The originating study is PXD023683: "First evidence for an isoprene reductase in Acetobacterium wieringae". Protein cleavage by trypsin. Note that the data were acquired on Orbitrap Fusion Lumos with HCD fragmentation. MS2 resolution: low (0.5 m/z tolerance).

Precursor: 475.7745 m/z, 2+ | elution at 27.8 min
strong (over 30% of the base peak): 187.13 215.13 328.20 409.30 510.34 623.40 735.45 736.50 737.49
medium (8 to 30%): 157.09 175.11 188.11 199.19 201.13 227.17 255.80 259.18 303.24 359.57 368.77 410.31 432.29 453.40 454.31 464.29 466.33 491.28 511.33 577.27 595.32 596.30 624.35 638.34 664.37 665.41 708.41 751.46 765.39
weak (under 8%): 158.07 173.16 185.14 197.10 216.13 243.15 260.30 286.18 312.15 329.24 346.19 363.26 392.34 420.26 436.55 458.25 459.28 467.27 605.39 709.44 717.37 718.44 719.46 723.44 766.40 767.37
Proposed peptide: VDILTPHR - strong, 85%
Elemental formula: C42H71N13O12
Calculated monoisotopic mass: 949.5345 Da
Explained intensity: 58%
Bond coverage: 5 of 7
Observed mass: 949.534 Da
What each peak is: y1-H2O at 157.09; y1 at 175.11; a2 at 187.13; b2-H2O at 197.10; b2 at 215.13; y4²⁺ at 255.80; b3 at 328.20; y6²⁺ at 368.77; y3 at 409.30; y3 13C at 410.31; y4 at 510.34; y4 13C at 511.33; y5-H2O at 605.39; y5 at 623.40; y5 13C at 624.35; y6-H2O at 718.44; y6-NH3 at 719.46; y6 at 736.50; y6 13C at 737.49